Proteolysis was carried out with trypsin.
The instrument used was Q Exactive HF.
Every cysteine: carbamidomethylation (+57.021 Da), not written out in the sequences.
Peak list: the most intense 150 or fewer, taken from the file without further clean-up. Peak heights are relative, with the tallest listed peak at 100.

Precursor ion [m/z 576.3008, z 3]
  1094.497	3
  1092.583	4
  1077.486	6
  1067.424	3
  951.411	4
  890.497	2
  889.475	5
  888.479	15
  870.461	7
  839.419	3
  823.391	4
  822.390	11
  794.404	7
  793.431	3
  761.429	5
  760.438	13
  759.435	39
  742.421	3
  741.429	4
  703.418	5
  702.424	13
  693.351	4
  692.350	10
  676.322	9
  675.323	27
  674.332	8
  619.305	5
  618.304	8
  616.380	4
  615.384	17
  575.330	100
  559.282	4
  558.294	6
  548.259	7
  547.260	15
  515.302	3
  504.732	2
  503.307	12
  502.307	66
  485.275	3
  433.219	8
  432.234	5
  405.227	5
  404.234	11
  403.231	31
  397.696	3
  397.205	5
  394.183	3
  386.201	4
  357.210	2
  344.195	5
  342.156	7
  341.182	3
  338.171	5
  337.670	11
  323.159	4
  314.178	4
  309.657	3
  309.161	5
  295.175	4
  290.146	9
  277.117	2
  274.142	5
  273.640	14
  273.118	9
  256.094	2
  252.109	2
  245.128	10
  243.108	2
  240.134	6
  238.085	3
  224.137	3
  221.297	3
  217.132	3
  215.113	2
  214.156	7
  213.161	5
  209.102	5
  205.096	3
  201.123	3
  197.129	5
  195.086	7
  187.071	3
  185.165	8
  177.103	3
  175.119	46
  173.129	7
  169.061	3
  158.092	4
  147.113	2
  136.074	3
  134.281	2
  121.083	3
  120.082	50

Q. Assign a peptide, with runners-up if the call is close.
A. QIAHNAGFEGSIVIDR - 0.99

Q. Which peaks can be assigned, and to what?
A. 502.31 -> y4, 120.08 -> Imm-F, 175.12 -> y1, 759.44 -> y7, 403.23 -> y3, 675.32 -> b7-NH3, 615.38 -> y5, 547.26 -> b5-NH3, 888.48 -> y8, 273.64 -> b5-H2O++, 760.44 -> y7 M+1, 702.42 -> y6, 503.31 -> y4 M+1, 337.67 -> b7-H2O++, 404.23 -> y3 M+1, 822.39 -> b8-NH3, 692.35 -> b7, 290.15 -> y2, 676.32 -> b7-NH3 M+1, 273.12 -> y2-NH3, 618.30 -> b6-NH3, 185.17 -> int IV-CO, 433.22 -> b4-NH3, 674.33 -> b7-H2O, 548.26 -> b5-NH3 M+1, 173.13 -> int SI-CO, 214.16 -> a2, 870.46 -> y8-H2O, 432.23 -> b4-H2O, 619.31 -> b6-NH3 M+1, 309.16 -> b6-H2O++, 209.10 -> int AH, 338.17 -> b7-H2O++ M+1, 889.48 -> y8 M+1, 213.16 -> int IV, 274.14 -> b5-H2O++ M+1, 158.09 -> y1-NH3, 741.43 -> y7-H2O, 823.39 -> b8-NH3 M+1, 1092.58 -> y10, 295.18 -> b3-H2O, 386.20 -> y3-NH3, 693.35 -> b7 M+1, 1094.50 -> b11-H2O, 177.10 -> int GF-CO, 485.28 -> y4-NH3, 201.12 -> int SI, 839.42 -> b8, 309.66 -> b6-NH3++, 742.42 -> y7-NH3, 187.07 -> int EG, 224.14 -> b2-H2O, 394.18 -> int AHNA, 169.06 -> int EG-H2O, 205.10 -> int GF, 504.73 -> b10-NH3++, 252.11 -> int HN, 243.11 -> int NAG, 277.12 -> int FE